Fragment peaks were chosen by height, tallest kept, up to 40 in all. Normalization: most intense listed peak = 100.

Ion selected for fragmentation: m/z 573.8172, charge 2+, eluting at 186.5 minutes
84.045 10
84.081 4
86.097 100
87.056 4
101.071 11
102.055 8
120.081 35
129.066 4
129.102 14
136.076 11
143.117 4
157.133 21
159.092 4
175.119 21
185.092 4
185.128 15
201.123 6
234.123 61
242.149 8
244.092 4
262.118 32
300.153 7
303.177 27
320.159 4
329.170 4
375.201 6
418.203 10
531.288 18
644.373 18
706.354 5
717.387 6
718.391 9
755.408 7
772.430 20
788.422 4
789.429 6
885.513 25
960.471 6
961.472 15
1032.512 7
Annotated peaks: 175.119 -> y1 +R | 303.177 -> y2 +Q | 418.203 -> y3 +D | 531.288 -> y4 +L | 644.373 -> y5 +L | 772.430 -> y6 +Q | 885.513 -> y7 +L | 262.118 -> b2 +[+57.0215]-GF | 375.201 -> b3 +L | 755.408 -> y6-NH3 | 87.056 -> a1 | 234.123 -> a2 | 242.149 -> int LQ | 244.092 -> int DQ | 84.045 -> imm. Q-NH3 | 86.097 -> imm. L/I | 101.071 -> imm. Q | 120.081 -> imm. F
Call: [+57.0215]-GFLQLLDQR (70%)
Neutral mass: 1145.620 Da

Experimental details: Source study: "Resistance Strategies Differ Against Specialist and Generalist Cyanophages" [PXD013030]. The sample: organism: Synechococcus; treatment: cyanophage infection. Digested with trypsin. Run on Q Exactive, fragmented with HCD.